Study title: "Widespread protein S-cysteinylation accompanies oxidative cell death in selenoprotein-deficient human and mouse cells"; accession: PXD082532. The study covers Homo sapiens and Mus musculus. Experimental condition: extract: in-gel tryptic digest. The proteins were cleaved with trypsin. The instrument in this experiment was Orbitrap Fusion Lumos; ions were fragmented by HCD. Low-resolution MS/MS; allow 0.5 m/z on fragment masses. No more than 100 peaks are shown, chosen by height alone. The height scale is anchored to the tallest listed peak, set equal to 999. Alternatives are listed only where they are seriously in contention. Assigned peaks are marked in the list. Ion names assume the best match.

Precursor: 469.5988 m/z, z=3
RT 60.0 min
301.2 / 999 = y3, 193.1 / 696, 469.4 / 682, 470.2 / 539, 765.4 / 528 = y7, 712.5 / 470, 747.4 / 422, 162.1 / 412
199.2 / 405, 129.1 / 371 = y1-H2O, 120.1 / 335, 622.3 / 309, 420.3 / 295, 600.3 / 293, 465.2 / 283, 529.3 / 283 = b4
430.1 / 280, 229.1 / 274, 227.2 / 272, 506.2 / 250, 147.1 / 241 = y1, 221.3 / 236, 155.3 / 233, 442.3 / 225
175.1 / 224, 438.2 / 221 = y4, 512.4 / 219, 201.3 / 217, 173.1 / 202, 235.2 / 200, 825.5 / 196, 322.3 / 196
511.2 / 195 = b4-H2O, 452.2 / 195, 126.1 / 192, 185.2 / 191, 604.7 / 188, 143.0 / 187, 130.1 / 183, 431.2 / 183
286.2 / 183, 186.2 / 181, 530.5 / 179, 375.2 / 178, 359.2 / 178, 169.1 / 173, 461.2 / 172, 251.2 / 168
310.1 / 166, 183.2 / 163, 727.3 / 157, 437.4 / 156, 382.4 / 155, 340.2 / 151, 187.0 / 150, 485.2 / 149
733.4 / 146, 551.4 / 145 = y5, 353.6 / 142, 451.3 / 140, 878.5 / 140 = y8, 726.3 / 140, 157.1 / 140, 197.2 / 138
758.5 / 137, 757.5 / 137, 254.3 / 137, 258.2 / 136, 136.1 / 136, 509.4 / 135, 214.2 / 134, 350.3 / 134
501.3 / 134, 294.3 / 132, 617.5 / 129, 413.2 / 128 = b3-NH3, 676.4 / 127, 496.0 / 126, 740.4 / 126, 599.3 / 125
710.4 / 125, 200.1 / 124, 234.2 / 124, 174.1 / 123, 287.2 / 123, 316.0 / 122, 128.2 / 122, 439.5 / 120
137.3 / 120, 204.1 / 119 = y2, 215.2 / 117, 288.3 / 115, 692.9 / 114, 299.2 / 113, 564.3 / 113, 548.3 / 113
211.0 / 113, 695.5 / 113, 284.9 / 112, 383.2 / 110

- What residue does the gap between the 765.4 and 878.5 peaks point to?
  The difference is 113.1, which corresponds to leucine or isoleucine (L/I), residue mass 113.1.

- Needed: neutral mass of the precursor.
  First m/z − 1.00728, then × 3: 1405.775 Da.

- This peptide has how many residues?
  Residue count: 12.

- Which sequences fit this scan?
  (+26)-KQM(ox)VIDVLHPGK
Estimated confidence: strong, 85%
Also possible: none found

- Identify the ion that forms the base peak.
  m/z 301.2: y3, the last 3 residues (PGK), charge 1+.

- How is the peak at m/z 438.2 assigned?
  mz=438.2; ion=y4; description=the last 4 residues (HPGK), charge 1+